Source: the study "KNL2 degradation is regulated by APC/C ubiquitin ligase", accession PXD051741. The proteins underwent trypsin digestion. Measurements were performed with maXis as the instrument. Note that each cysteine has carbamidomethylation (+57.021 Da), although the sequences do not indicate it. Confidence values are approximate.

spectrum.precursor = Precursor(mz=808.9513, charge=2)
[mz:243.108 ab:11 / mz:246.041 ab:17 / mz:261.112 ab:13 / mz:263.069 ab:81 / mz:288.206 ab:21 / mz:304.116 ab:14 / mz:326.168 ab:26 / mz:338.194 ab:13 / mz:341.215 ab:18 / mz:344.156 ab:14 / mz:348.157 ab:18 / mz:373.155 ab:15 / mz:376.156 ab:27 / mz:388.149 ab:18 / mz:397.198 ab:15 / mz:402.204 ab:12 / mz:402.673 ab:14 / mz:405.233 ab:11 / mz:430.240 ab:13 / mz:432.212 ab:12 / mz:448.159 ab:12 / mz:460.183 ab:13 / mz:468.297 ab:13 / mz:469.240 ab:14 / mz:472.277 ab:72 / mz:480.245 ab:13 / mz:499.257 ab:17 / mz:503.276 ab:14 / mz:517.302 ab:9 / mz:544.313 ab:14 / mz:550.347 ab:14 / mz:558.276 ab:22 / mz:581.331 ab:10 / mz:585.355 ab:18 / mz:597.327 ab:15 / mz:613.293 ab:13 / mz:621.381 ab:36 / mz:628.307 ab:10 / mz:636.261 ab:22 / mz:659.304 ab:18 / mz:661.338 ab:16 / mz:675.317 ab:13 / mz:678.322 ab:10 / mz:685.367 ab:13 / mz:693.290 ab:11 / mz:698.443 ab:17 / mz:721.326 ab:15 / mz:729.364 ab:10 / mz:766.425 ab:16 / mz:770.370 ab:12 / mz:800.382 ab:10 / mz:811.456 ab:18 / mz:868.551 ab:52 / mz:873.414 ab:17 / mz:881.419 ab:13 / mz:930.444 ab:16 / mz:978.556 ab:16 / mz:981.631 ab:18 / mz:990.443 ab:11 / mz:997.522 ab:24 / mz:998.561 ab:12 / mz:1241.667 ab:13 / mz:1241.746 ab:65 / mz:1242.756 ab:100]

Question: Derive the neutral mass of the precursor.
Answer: A neutral mass of 1615.888 Da follows from (m/z − 1.00728) × 2.

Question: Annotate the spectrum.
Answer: y4 = 472.28 | y5 = 585.36 | y6 = 698.44 | y8 = 868.55 | y9 = 981.63 | y11 = 1241.75 | y11++ = 621.38 | b2 = 263.07 | b3 = 376.16 | b5 = 636.26 | a3 = 348.16 | PEV internal = 326.17 | PYIGL internal = 544.31

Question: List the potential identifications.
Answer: DM[+15.9949]IPYIGLLLPEVK (99%)

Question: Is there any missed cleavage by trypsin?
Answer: Zero missed sites.

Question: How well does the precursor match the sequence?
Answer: Calculation gives m/z 808.9520, hence an error of -0.9 ppm.

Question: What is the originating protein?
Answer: Protein ILITYHIA (ILA, F4I893), residues 1680 to 1693 (shared; other genes: 4).

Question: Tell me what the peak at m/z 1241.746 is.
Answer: At m/z 1241.746: y11, corresponding to the last 11 residues (PYIGLLLPEVK), charge 1+.